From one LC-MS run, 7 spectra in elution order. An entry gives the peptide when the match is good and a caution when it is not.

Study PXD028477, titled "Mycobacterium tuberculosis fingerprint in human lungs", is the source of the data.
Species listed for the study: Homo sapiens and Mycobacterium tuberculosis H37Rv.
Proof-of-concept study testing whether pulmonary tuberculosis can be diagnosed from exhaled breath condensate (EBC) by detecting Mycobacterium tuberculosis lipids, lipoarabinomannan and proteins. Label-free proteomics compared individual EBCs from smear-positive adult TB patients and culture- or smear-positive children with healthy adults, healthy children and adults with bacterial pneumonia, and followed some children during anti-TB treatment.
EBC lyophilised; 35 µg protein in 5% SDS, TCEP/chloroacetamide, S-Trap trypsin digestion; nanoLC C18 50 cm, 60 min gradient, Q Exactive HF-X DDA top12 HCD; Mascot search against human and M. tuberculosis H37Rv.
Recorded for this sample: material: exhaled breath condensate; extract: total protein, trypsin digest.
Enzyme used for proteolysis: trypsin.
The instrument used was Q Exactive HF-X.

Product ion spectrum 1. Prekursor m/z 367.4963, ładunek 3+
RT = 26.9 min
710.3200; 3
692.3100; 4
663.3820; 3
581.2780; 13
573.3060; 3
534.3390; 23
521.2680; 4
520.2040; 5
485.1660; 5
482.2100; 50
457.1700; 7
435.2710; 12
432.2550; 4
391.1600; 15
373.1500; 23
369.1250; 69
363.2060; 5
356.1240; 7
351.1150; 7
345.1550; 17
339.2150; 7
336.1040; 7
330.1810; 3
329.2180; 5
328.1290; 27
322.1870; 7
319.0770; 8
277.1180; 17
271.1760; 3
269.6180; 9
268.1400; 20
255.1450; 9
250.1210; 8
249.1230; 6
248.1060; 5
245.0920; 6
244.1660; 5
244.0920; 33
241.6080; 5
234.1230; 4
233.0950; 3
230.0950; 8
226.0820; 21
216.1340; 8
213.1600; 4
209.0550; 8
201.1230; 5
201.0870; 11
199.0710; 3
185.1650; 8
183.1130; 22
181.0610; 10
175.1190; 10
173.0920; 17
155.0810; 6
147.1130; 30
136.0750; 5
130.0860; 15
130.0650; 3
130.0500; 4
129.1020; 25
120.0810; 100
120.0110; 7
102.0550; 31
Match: ENFEVLC[+119.0041]K
Estimated confidence: 0.90
Matched intensity: 59%; Backbone bonds with an ion: 6 of 7; Residues whose order the peaks leave open: E1-N2
Peak annotations: {"y1": 147.1130, "y2": 369.1250, "y3": 482.2100, "y3++": 241.6080, "y4": 581.2780, "y5": 710.3200, "b2": 244.0920, "b3": 391.1600, "b4": 520.2040, "y1-H2O": 129.1020, "y1-NH3": 130.0860, "y2-H2O": 351.1150, "y3-NH3++": 233.0950, "y5-H2O": 692.3100, "b2-H2O": 226.0820, "b3-H2O": 373.1500, "a1": 102.0550, "internal-VL-CO": 185.1650, "internal-VL": 213.1600, "internal-FE-CO": 249.1230, "internal-FE": 277.1180, "internal-LC[+119.0041]": 336.1040, "imm(F)": 120.0810}

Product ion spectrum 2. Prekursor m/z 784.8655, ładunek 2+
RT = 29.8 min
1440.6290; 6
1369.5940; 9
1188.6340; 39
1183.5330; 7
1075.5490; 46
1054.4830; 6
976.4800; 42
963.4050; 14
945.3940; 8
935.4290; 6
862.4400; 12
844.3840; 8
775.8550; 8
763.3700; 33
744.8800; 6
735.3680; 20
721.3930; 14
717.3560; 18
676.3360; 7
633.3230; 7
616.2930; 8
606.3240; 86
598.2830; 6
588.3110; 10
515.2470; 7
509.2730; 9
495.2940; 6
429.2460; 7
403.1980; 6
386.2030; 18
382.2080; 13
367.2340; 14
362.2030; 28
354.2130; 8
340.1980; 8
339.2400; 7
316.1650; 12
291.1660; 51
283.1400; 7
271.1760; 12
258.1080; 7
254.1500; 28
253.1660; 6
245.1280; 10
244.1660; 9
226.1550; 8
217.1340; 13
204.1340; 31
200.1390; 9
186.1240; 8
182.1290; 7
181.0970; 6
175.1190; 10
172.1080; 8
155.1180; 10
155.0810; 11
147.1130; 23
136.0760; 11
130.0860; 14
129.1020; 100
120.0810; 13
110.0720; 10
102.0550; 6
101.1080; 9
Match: KAADETW[+31.9898]EPFASGK
Estimated confidence: 0.90
Matched intensity: 64%; Backbone bonds with an ion: 13 of 13; Residues whose order the peaks leave open: none
Peak annotations: {"y1": 147.1130, "y2": 204.1340, "y3": 291.1660, "y4": 362.2030, "y5": 509.2730, "y6": 606.3240, "y7": 735.3680, "y9": 1054.4830, "y10": 1183.5330, "y12": 1369.5940, "y13": 1440.6290, "b2": 200.1390, "b3": 271.1760, "b4": 386.2030, "b5": 515.2470, "b6": 616.2930, "b8": 963.4050, "y1-H2O": 129.1020, "y1-NH3": 130.0860, "y2-H2O": 186.1240, "y6-H2O": 588.3110, "y7-H2O": 717.3560, "y8-H2O": 935.4290, "b2-H2O": 182.1290, "b3-H2O": 253.1660, "b3-NH3": 254.1500, "b6-H2O": 598.2830, "b8-H2O": 945.3940, "a1": 101.1080, "parent-H2O++": 775.8550, "internal-PF-CO": 217.1340, "internal-PF": 245.1280, "internal-AAD": 258.1080, "internal-PFA": 316.1650, "internal-PFAS": 403.1980, "imm(E)": 102.0550, "imm(F)": 120.0810}

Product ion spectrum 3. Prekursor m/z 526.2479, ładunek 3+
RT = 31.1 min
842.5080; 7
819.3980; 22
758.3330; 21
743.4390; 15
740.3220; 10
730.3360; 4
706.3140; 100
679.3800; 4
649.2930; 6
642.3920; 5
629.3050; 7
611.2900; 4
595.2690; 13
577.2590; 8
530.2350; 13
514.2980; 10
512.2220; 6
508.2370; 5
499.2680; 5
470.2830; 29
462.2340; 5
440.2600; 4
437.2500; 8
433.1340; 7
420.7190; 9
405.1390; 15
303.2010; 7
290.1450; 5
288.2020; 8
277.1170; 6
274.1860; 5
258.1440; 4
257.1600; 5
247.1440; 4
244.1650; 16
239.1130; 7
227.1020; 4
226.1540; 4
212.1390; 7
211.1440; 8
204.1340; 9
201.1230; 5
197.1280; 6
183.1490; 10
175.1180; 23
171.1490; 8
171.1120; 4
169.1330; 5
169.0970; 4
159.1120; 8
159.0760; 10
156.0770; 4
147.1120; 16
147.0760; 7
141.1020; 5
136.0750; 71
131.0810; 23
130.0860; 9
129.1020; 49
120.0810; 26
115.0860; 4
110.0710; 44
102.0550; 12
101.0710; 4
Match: KTYDSYLGD[-18.0106]DYVR
Estimated confidence: 0.45
Alternative assignments: KTYDSYLGDD[-18.0106]YVR (prob. 0.45)
The fragments leave the site open.
Peak annotations (first sequence): {"y1": 175.1180, "y2": 274.1860, "y3": 437.2500, "y5": 649.2930, "y6": 706.3140, "y7": 819.3980, "b4": 508.2370, "b5": 595.2690, "b6": 758.3330, "y2-NH3": 257.1600, "b2-H2O": 212.1390, "b5-H2O": 577.2590, "b6-H2O": 740.3220, "a6": 730.3360, "internal-GD[-18.0106]DY": 433.1340, "imm(Y)": 136.0750}

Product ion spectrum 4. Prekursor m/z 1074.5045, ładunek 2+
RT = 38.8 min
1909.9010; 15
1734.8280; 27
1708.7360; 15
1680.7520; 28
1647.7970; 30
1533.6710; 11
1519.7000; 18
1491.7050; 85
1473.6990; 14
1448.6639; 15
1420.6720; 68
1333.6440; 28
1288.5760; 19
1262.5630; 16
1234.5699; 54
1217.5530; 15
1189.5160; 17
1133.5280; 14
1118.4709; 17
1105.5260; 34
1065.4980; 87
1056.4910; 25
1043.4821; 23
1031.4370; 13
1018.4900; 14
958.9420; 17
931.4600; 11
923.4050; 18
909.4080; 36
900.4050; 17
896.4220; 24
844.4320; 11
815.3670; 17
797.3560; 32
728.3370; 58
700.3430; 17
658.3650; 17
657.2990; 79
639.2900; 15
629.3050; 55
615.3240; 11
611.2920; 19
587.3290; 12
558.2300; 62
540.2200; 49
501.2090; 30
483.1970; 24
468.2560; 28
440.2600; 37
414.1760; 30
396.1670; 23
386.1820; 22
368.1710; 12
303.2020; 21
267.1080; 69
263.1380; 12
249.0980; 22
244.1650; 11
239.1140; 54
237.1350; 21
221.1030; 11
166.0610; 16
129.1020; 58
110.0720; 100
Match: [+27.9949]-HTFSGVASVESSSGEAFHVGK
Estimated confidence: 0.90
Matched intensity: 81%; Backbone bonds with an ion: 17 of 20; Residues whose order the peaks leave open: G14-E15, V19-K21
Peak annotations: {"y3": 303.2020, "y4": 440.2600, "y5": 587.3290, "y6": 658.3650, "y8": 844.4320, "y9": 931.4600, "y10": 1018.4900, "y11": 1105.5260, "y12": 1234.5699, "y13": 1333.6440, "y14": 1420.6720, "y15": 1491.7050, "y17": 1647.7970, "y18": 1734.8280, "b1": 166.0610, "b2": 267.1080, "b3": 414.1760, "b4": 501.2090, "b5": 558.2300, "b6": 657.2990, "b7": 728.3370, "b8": 815.3670, "b10": 1043.4821, "b12": 1217.5530, "b17": 1708.7360, "b18++": 923.4050, "y1-H2O": 129.1020, "y15-H2O": 1473.6990, "b2-H2O": 249.0980, "b3-H2O": 396.1670, "b4-H2O": 483.1970, "b5-H2O": 540.2200, "b6-H2O": 639.2900, "b8-H2O": 797.3560, "b9-H2O": 896.4220, "a2": 239.1140, "a3": 386.1820, "a6": 629.3050, "a7": 700.3430, "a17": 1680.7520, "parent-H2O++": 1065.4980, "internal-HV": 237.1350, "imm(H)": 110.0720}

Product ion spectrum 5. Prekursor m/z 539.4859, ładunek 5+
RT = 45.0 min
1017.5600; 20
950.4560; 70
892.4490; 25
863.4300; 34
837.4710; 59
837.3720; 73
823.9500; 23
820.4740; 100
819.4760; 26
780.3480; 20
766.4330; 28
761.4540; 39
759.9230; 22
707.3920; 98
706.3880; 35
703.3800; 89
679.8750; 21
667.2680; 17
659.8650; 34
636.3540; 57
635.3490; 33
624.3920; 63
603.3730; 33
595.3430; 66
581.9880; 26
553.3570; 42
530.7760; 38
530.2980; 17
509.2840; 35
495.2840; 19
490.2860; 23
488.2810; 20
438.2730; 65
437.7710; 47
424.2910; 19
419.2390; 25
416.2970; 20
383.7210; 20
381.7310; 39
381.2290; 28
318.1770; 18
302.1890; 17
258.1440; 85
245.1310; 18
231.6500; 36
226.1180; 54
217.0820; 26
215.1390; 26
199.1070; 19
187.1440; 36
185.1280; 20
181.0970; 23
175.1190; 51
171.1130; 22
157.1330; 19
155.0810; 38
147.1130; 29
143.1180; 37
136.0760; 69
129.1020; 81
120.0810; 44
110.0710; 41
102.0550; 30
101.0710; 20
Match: AVEH[+57.0215]LDDLPGALSELSDLHAHKLR
Estimated confidence: 0.50
Alternative assignments: AVE[+57.0215]HLDDLPGALSELSDLHAHKLR (prob. 0.15)
The fragments leave the site open.
Peak annotations (first sequence): {"y1": 175.1190, "y3": 416.2970, "y4": 553.3570, "y5": 624.3920, "y6": 761.4540, "y6++": 381.2290, "y7++": 437.7710, "y8++": 495.2840, "y10++": 595.3430, "y11++": 659.8650, "y12++": 703.3800, "y13++": 759.9230, "y15++": 823.9500, "y16+++": 581.9880, "b2": 171.1130, "b7": 837.3720, "b8": 950.4560, "a2": 143.1180, "internal-PGA": 226.1180, "imm(E)": 102.0550, "imm(H)": 110.0710}

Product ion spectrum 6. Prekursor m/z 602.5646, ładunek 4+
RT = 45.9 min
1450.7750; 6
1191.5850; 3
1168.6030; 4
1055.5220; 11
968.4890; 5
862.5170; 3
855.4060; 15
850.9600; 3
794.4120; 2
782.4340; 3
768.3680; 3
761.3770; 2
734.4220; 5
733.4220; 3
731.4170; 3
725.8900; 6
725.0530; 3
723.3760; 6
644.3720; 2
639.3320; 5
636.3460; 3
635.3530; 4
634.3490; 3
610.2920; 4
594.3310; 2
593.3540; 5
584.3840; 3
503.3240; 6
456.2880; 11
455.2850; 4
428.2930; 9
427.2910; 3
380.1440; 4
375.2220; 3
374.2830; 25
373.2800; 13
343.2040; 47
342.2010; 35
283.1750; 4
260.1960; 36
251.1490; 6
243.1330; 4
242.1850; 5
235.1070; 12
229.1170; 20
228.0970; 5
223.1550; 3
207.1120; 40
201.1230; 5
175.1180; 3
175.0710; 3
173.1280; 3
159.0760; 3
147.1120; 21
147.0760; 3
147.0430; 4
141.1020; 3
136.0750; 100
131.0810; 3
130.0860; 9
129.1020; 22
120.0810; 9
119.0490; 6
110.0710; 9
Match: YASSANLHLPK[+57.0215]LSISETYDLK
Estimated confidence: 0.75
Peak annotations: {"y1": 147.1120, "y2": 260.1960, "y3": 375.2220, "y5": 639.3320, "y6": 768.3680, "y7": 855.4060, "y8": 968.4890, "y9": 1055.5220, "y10": 1168.6030, "y12": 1450.7750, "y12++": 725.8900, "y13++": 782.4340, "y14++": 850.9600, "y19+++": 725.0530, "b2": 235.1070, "y1-H2O": 129.1020, "y1-NH3": 130.0860, "y2-H2O": 242.1850, "a2": 207.1120, "internal-AS-CO": 131.0810, "internal-SS-CO": 147.0760, "internal-AS": 159.0760, "internal-LS-CO": 173.1280, "internal-SS": 175.0710, "internal-LS": 201.1230, "internal-LH-CO": 223.1550, "internal-DL": 229.1170, "internal-LH": 251.1490, "internal-PK[+57.0215]": 283.1750, "internal-TYD": 380.1440, "imm(H)": 110.0710, "imm(Y)": 136.0750}

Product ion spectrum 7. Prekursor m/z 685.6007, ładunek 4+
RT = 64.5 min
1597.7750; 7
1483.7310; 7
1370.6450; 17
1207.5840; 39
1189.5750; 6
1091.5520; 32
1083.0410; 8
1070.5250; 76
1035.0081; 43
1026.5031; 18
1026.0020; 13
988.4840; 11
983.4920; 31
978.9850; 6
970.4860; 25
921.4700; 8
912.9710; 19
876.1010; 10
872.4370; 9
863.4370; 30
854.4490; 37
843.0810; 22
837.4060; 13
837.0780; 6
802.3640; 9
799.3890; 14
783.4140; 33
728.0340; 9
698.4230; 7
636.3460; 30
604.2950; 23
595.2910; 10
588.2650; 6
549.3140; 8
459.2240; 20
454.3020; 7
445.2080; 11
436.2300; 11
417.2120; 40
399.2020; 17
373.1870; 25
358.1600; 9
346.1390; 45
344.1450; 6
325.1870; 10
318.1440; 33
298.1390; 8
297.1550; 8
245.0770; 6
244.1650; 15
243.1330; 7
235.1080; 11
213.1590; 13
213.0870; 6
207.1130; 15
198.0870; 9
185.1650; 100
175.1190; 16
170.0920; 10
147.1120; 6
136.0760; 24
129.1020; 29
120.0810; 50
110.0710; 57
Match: LVD[-18.0106]TFLEDVKNLYHSEAFSINFR
Estimated confidence: 0.45
Alternative assignments: LVDT[-18.0106]FLEDVKNLYHSEAFSINFR (prob. 0.40)
The fragments leave the site open.
Peak annotations (first sequence): {"y1": 175.1190, "y3": 436.2300, "y4": 549.3140, "y5": 636.3460, "y6": 783.4140, "y7": 854.4490, "y8": 983.4920, "y9": 1070.5250, "y10": 1207.5840, "y10++": 604.2950, "y11": 1370.6450, "y12": 1483.7310, "y13": 1597.7750, "y13++": 799.3890, "y14++": 863.4370, "y15++": 912.9710, "y16++": 970.4860, "y17++": 1035.0081, "y18++": 1091.5520, "y18+++": 728.0340, "y21+++": 843.0810, "y22+++": 876.1010, "b2": 213.1590, "b17++": 978.9850, "y10-H2O": 1189.5750, "y10-H2O++": 595.2910, "y17-H2O++": 1026.0020, "y18-NH3++": 1083.0410, "a2": 185.1650, "internal-FS-CO": 207.1130, "internal-FS": 235.1080, "internal-LE": 243.1330, "internal-ED": 245.0770, "internal-VD[-18.0106]T": 298.1390, "internal-EDV": 344.1450, "internal-D[-18.0106]TF": 346.1390, "internal-LED": 358.1600, "internal-VD[-18.0106]TF": 445.2080, "internal-D[-18.0106]TFL": 459.2240, "imm(H)": 110.0710, "imm(F)": 120.0810, "imm(Y)": 136.0760, "y17-H2O++ 13C": 1026.5031}